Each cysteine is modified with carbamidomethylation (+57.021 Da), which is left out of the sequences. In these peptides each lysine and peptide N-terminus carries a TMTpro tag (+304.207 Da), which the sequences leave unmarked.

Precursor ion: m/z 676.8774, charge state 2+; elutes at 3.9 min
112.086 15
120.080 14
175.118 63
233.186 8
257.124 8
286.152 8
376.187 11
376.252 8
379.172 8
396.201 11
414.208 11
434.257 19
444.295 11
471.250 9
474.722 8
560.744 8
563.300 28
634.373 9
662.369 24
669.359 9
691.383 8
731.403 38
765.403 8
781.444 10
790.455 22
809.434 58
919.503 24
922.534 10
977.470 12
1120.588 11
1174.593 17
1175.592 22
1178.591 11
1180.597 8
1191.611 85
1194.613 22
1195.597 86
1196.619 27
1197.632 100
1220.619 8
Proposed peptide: EEVFIQQR
Probability correct: 99%
Modifications: only the fixed ones; Molecular formula: C54[13C]7H98N14[15N]2O18; Calculated monoisotopic mass: 1351.7421 Da; Mass error: -1.3 ppm; Intensity explained: 38%; Bonds covered: 6 of 7; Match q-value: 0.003; Protein's organism: Homo sapiens; Stretches of unproven order: none
Peak labels: 175.12: y1, 809.43: b4, 563.30: b2, 919.50: y7, 662.37: b3, 790.46: y6, 434.26: b1, 112.09: imm(R-NH3), 120.08: imm(F), 414.21: y3-NH3, 376.19: int EVF, 781.44: a4, 922.53: b5, 634.37: a3, 691.38: y5, 286.15: y2-NH3

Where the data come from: The sample derives from Homo sapiens. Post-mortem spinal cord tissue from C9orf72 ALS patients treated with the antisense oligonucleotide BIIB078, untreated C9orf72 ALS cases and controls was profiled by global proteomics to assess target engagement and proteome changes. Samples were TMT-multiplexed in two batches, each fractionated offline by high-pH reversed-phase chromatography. Enzymatic digestion was performed using trypsin. MS instrument: Orbitrap Astral | fragmentation: HCD.